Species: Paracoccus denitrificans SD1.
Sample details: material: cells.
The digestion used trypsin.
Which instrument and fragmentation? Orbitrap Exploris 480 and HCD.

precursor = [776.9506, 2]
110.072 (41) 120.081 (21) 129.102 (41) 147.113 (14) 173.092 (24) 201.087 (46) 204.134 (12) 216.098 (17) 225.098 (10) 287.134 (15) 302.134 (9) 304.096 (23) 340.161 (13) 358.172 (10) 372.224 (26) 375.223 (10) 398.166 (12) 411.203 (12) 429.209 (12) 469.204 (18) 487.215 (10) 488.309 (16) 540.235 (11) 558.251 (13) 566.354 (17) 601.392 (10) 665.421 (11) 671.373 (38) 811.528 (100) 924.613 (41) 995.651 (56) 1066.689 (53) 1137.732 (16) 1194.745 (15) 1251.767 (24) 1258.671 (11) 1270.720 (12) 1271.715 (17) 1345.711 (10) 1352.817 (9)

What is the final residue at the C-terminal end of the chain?
K (lysine).

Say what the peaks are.
  129.102 y1-H2O+
  147.113 y1+
  173.092 a2+
  201.087 b2+
  216.098 internal TGG
  287.134 internal TGGA
  302.134 b3+
  375.223 y3+
  398.166 b5-H2O+
  469.204 b6-H2O+
  487.215 b6+
  488.309 y4+
  558.251 b7+
  566.354 internal PLLLE
  601.392 y5+
  665.421 internal PLLLEV
  811.528 y7+
  924.613 y8+
  995.651 y9+
  1066.689 y10+
  1137.732 y11+
  1194.745 y12+
  1251.767 y13+
  1352.817 y14+

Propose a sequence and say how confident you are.
* AETGGAAALPLLLEVK, 99%

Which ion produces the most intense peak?
At m/z 811.528: y7+, corresponding to the last 7 residues (PLLLEVK), charge 1+.

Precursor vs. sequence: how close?
Taking 776.9509 as the calculated m/z, the error equals -0.4 ppm.

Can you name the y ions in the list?
y1, y3, y4, y5, y7, y8, y9, y10, y11, y12, y13 and y14.

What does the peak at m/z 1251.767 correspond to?
Ion y13+ is the peak at m/z 1251.767: the last 13 residues (GGAAALPLLLEVK), charge 1+.